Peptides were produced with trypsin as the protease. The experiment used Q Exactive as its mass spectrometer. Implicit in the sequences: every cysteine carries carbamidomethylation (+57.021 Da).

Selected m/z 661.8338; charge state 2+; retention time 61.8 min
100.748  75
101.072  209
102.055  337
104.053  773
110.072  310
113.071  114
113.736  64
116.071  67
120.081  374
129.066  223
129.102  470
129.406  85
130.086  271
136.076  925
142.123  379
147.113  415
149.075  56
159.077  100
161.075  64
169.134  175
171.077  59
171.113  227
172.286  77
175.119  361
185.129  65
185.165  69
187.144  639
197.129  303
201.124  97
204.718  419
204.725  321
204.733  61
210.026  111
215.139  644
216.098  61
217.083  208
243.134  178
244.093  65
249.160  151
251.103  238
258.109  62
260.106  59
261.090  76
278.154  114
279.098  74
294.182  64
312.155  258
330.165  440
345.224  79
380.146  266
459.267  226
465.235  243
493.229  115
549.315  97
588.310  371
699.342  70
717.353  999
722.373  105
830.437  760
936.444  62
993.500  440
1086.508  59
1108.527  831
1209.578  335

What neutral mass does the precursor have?
The m/z less the proton mass (1.00728), all multiplied by 2, is 1321.653 Da.

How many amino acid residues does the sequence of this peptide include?
11 amino acid residues.

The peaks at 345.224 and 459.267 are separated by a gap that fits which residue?
It works out to 114.043, which fits asparagine (N) (residue mass 114.043).

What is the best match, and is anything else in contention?
ITDYLEENGLR
Probability: 0.99

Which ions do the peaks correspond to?
m/z 102.055: imm E
m/z 136.076: imm Y
m/z 171.113: int. GL
m/z 175.119: y1
m/z 187.144: a2
m/z 197.129: b2-H2O
m/z 215.139: b2
m/z 216.098: int. EN-CO
m/z 217.083: int. TD
m/z 243.134: int. LE
m/z 244.093: int. EN
m/z 251.103: int. DY-CO
m/z 279.098: int. DY
m/z 312.155: b3-H2O
m/z 330.165: b3
m/z 345.224: y3
m/z 380.146: int. TDY
m/z 459.267: y4
m/z 465.235: a4
m/z 493.229: b4
m/z 588.310: y5
m/z 699.342: y6-H2O
m/z 717.353: y6
m/z 830.437: y7
m/z 993.500: y8
m/z 1108.527: y9
m/z 1209.578: y10

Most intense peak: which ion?
It is y6 at m/z 717.353: the last 6 residues (EENGLR), charge 1+.

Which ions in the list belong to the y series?
y1, y3, y4, y5, y6, y7, y8, y9 and y10.